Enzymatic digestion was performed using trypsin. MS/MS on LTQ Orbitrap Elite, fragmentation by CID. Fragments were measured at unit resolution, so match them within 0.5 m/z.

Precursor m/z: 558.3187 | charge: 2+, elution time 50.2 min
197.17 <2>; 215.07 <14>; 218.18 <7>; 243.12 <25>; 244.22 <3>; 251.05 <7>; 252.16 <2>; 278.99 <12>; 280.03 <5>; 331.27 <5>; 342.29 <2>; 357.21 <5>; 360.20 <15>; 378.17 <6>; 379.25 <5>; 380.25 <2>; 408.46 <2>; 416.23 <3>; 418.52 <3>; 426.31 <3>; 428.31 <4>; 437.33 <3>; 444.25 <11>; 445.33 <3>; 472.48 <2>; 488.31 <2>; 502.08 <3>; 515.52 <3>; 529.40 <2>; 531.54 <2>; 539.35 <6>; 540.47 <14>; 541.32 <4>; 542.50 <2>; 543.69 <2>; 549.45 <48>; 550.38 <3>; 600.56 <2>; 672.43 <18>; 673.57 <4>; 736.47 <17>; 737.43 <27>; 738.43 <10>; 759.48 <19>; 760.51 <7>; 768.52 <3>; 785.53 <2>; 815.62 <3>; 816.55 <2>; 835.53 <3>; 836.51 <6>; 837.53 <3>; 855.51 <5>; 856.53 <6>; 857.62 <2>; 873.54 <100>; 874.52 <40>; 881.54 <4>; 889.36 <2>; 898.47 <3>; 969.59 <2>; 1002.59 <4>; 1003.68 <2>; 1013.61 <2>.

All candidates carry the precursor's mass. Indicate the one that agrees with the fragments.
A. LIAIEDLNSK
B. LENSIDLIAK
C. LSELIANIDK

B, that is, LENSIDLIAK.

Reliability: confident
Fragment matches: {"215.07": "a2", "218.18": "y2", "243.12": "b2", "331.27": "y3", "357.21": "b3", "416.23": "a4", "437.33": "y8 2+", "444.25": "b4", "445.33": "b4 isotope", "539.35": "b5-H2O", "549.45": "parent-H2O 2+", "672.43": "y6", "673.57": "y6 isotope", "759.48": "y7", "760.51": "y7 isotope", "855.51": "y8-H2O", "856.53": "y8-NH3", "857.62": "y8-NH3 isotope", "873.54": "y8", "874.52": "y8 isotope", "881.54": "b8-NH3", "898.47": "b8", "969.59": "b9", "1002.59": "y9", "1003.68": "y9 isotope"}